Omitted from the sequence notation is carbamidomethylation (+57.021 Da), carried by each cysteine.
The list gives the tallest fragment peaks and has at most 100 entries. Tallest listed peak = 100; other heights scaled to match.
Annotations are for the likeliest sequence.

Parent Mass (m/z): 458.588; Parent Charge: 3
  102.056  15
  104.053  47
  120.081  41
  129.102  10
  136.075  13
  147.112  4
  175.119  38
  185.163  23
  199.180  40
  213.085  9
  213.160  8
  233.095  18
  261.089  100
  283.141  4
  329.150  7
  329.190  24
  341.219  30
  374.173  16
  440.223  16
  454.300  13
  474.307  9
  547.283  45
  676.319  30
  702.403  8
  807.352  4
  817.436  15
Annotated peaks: 175.12: y1 +R | 547.28: y5 | 676.32: y6 +E | 807.35: y7 +M | 213.16: b2 +LV | 341.22: b3 +Q | 454.30: b4 +L | 185.16: a2 | 233.10: internal ME-CO | 261.09: internal ME | 374.17: internal LME | 102.06: immonium E | 104.05: immonium M
Possible identities:
1) LVQLLMEGSLDR - 99%
Modifications: none | Monoisotopic mass: 1372.7384 Da | Matched intensity: 66% | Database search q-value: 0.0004 | From protein: Flagellar secretion chaperone FliS (fliS, Q88ES8) | Location: 27-38 | Organism: Pseudomonas putida | Measured neutral mass: 1372.742 Da

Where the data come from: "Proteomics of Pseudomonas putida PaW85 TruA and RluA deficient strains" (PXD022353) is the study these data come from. Source organism: Pseudomonas putida KT2440. Experimental condition: strain: PaW85 (KT2440 isogenic); material: whole cells; genotype: wild type; medium: M9 glucose + casamino acids; time: mid-log phase. The peptides result from digestion with trypsin. MS instrument: LTQ Orbitrap XL.